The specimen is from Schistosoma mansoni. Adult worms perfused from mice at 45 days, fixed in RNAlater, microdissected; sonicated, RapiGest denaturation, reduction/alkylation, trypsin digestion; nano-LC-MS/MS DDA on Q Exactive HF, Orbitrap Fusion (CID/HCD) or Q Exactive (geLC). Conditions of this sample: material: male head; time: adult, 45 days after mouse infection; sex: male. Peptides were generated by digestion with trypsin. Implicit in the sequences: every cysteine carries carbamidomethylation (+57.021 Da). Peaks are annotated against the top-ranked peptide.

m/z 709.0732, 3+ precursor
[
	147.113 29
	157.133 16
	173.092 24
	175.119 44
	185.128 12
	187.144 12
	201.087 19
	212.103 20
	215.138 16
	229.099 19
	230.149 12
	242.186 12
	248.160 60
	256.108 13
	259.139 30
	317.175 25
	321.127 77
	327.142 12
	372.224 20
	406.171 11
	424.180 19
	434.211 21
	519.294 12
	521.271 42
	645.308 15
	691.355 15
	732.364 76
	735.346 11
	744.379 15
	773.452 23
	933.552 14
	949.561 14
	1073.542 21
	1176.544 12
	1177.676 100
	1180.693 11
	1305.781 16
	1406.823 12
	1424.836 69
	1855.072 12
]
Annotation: 147.113 y1 | 248.160 y2 | 1180.693 y11 | 1424.836 y13 | 201.087 b2 | 230.149 y2-H2O | 1406.823 y13-H2O | 173.092 a2
Hits:
- EAASTLKPFPRPIGIALDTK - highly likely, 90%
PTMs: none | Mass error: +1.6 ppm | Explained intensity: 23% | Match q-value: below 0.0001 | Protein match: Pyruvate kinase (A0A3Q0KH21) | Location: 108-127 | Protein's organism: Schistosoma mansoni | Measured neutral mass: 2124.198 Da | Residues whose order the peaks leave open: E1-A2, A3-K7, P8-F9, P10-D18